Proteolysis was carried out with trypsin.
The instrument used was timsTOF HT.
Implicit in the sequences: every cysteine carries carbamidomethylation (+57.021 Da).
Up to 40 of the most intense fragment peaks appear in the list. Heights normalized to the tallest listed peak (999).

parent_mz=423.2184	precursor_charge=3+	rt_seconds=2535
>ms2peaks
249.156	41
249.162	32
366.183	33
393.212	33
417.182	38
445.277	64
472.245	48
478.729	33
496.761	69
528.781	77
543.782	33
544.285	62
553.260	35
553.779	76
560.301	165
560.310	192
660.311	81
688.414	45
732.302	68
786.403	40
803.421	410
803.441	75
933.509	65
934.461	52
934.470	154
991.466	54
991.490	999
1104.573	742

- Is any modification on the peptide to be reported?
  No, none.

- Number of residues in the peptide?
  11 residues long.

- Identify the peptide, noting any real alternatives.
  {"YLGMDKDGQLK": "secure"}

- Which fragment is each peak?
  a2 = 249.162, y7-H2O^2+ = 393.212, internal LGMD = 417.182, y4 = 445.277, y10-H2O^2+ = 543.782, y10-NH3^2+ = 544.285, y5 = 560.301, y7-NH3 = 786.403, y7 = 803.421, y8 = 934.470, y9 = 991.490, y10 = 1104.573

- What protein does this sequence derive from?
  Tail fiber protein (A0A6M4B7C7, Pseudomonas phage), residues 632 to 642.

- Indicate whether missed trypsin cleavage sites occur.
  1 found, after K6.

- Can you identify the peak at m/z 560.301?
  m/z: 560.301 | Ion: y5 | Description: the last 5 residues (DGQLK), charge 1+